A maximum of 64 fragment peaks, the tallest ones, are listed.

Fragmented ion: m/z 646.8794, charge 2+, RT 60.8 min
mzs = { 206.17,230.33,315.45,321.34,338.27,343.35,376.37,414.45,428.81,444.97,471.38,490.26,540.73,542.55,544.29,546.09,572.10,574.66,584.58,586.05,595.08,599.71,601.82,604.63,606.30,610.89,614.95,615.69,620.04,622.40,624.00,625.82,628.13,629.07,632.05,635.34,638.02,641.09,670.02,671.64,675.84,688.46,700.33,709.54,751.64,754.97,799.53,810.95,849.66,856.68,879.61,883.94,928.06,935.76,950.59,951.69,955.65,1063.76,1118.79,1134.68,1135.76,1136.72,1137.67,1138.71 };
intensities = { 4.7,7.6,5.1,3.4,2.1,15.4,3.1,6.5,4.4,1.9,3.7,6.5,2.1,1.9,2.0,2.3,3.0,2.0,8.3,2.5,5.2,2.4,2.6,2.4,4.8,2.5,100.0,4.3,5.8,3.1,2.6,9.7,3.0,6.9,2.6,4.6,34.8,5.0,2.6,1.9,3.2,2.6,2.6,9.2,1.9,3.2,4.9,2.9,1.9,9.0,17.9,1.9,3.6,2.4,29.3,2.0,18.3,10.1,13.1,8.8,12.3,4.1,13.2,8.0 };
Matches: {"(tmt)-LAGISQGVYR": 0.99}
Molecular formula: C55[13C]4H98N15[15N]O16
Calculated mass: 1291.7451 Da
Mass error: -0.7 ppm
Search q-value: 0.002
Protein match: Acyl-CoA dehydrogenase family member 11 (Acad11, Q80XL6)
Location: 315-324
Neutral mass: 1291.744 Da
Ion assignments: prec-H2O 2+ = 638.02, y9 = 950.59, b8 = 955.65, y8 = 879.61, b1 = 343.35, b9 = 1118.79, y6 = 709.54, b7 = 856.68, b4 = 584.58, b2 = 414.45, a1 = 315.45, b6 = 799.53, b3 = 471.38, y2-NH3 = 321.34, y5 = 622.40, y2 = 338.27, y9 iso1 = 951.69, b5 = 671.64

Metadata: The sample comes from Mus musculus. Recorded for this sample: strain: Diversity Outbred; material: heart; mixed in run: 10 mice of ages 6, 12 and 18 months, both sexes. The digestion used trypsin. Fragmentation by CID; spectra measured on Orbitrap Fusion. Fragment m/z values are accurate only to about 0.5.